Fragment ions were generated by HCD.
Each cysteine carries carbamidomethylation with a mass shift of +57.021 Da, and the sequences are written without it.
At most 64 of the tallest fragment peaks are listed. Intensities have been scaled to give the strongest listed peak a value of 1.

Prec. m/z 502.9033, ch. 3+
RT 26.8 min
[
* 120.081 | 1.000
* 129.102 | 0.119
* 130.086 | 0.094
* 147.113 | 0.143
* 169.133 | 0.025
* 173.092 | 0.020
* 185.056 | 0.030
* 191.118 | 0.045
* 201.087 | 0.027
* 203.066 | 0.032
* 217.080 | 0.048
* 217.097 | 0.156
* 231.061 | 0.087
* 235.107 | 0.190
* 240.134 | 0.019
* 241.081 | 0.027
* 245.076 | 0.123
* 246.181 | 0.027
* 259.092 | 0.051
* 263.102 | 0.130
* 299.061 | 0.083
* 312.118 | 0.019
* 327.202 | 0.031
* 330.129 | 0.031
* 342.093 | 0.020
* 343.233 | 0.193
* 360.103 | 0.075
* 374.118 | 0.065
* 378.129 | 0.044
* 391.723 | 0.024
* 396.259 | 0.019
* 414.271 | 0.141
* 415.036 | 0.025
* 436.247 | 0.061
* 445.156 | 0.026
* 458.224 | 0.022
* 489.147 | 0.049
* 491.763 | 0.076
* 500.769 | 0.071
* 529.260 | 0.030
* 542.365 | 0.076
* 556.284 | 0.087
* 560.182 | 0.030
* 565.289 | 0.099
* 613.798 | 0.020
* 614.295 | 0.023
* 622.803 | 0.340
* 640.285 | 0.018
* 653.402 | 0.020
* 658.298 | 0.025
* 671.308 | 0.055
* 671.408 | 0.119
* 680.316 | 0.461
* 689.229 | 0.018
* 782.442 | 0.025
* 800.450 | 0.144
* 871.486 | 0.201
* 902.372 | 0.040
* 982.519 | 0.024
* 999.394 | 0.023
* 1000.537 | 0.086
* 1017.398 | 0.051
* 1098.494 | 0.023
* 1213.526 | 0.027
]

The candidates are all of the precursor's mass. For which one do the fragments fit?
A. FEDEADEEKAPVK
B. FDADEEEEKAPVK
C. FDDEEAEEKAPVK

C, i.e. FDDEEAEEKAPVK. Totals of matched b and y ions: 8 for A, 10 for B and 16 for C.

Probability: 0.99
Interpreted peaks: {"120.081": "imm. F", "129.102": "y1-18", "130.086": "y1-17", "147.113": "y1", "173.092": "internal EA-28", "201.087": "internal EA", "203.066": "internal DD-28", "217.080": "internal DE-28", "231.061": "internal DD", "235.107": "a2", "241.081": "internal EE-18", "245.076": "internal DE", "246.181": "y2", "259.092": "internal EE", "263.102": "b2", "312.118": "internal EEA-18", "327.202": "y6-18^2", "330.129": "internal EEA", "342.093": "internal DDE-18", "343.233": "y3", "360.103": "internal DDE", "374.118": "internal DEE", "378.129": "b3", "391.723": "y7-18^2", "396.259": "y4-18", "414.271": "y4", "436.247": "y8^2", "445.156": "internal DEEA", "458.224": "internal AEEK", "489.147": "internal DDEE", "491.763": "y9-18^2", "500.769": "y9^2", "542.365": "y5", "556.284": "y10-18^2", "565.289": "y10^2", "613.798": "y11-18^2", "614.295": "y11-17^2", "622.803": "y11^2", "653.402": "y6-18", "671.308": "y12-18^2", "671.408": "y6", "680.316": "y12^2", "782.442": "y7-18", "800.450": "y7", "871.486": "y8", "982.519": "y9-18", "1000.537": "y9"}